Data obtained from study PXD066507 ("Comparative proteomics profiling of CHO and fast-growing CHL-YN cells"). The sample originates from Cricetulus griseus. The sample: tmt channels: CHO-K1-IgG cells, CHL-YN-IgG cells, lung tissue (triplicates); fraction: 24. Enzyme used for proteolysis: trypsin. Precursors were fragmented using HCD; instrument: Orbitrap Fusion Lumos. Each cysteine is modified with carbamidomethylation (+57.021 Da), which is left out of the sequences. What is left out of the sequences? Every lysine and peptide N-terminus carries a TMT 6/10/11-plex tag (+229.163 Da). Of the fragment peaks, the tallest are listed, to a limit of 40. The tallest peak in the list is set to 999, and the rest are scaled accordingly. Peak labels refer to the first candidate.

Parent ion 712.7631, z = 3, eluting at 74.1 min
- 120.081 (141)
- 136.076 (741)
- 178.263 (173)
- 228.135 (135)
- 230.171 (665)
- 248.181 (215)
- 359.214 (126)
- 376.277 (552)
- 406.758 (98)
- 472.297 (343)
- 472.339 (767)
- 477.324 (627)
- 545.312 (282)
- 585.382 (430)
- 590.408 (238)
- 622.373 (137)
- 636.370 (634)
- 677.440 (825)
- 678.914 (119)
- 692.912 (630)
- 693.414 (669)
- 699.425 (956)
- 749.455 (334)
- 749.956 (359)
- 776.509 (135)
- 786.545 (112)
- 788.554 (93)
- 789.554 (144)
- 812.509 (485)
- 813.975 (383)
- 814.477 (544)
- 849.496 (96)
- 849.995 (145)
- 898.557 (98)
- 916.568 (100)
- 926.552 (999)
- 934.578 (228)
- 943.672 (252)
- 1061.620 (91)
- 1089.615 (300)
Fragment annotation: 376.277 is y1 +K | 477.324 is y2 +T | 590.408 is y3 +L | 677.440 is y4 +S | 776.509 is y5 +V | 934.578 is y7 +GT | 359.214 is b1 +E | 472.297 is b2 +L | 585.382 is b3 +I | 699.425 is b4 +N | 812.509 is b5 +L | 926.552 is b6 +N | 1089.615 is b7 +Y | 916.568 is y7-H2O | 898.557 is a6 | 1061.620 is a7 | 228.135 is int(IN) | 136.076 is imm Y | 230.171 is intact tag
Best candidate: ELINLNYLGTVSLTK
Posterior probability: 99%
Mods: only the fixed ones | Monoisotopic mass: 2135.2608 Da | Precursor mass error: +3.1 ppm | Explained intensity: 56% | Bonds covered: 13 of 14 | Precursor neutral mass: 2135.267 Da